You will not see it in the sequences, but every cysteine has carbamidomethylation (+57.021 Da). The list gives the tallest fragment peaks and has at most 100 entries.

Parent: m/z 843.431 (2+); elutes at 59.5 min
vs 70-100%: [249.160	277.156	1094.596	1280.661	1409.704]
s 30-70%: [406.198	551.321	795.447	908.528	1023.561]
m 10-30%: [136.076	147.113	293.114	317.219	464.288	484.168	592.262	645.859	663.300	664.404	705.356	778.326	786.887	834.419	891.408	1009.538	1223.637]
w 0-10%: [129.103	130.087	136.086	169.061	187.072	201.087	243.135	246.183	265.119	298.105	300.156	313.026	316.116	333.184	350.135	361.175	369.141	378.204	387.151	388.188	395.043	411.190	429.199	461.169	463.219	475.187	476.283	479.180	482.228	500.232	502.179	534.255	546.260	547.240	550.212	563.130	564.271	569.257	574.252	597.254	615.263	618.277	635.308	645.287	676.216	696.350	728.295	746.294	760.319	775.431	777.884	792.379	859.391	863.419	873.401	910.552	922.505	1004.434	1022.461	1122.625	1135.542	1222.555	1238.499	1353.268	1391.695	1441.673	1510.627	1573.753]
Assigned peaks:
y1-H2O: 129.10
y1-NH3: 130.09
Imm-Y: 136.08
y1: 147.11
int(EG-H2O): 169.06
int(EG): 187.07
int(EA): 201.09
y2: 246.18
a2: 249.16
int(YE-CO): 265.12
b2: 277.16
int(YE): 293.11
int(EGE-H2O): 298.11
int(ADI): 300.16
int(EGE): 316.12
y3: 317.22
int(YEG): 350.14
a3: 378.20
int(EGEA): 387.15
b3-H2O: 388.19
b3: 406.20
int(EADI): 429.20
b4: 463.22
y4: 464.29
int(YEGE): 479.18
y5: 551.32
a5: 564.27
b5-H2O: 574.25
b5: 592.26
a6: 635.31
b6-H2O: 645.29
b6: 663.30
y6: 664.40
y13-H2O^2+: 696.35
y13^2+: 705.36
b7-H2O: 760.32
y14-H2O^2+: 777.88
b7: 778.33
y14^2+: 786.89
y7: 795.45
precursor-H2O^2+: 834.42
a8: 863.42
b8-H2O: 873.40
b8: 891.41
y8: 908.53
b9-H2O: 1004.43
b9: 1022.46
y9: 1023.56
y10: 1094.60
b10: 1135.54
y11: 1223.64
y12: 1280.66
y13-H2O: 1391.70
y13: 1409.70
Hits:
#1 LYEGEADIMISFAVK - 99%
Modifications: none
Molecular formula: C77H120N16O24S
Monoisotopic mass: 1684.8382 Da
Matched intensity: 89%
Bonds covered: 14 of 14
Source protein: Stromelysin-2 (MMP10, P09238)
Order not shown by the fragments: none

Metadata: Sample source (organism): Homo sapiens. Enzyme: trypsin. The spectra were recorded with HCD fragmentation.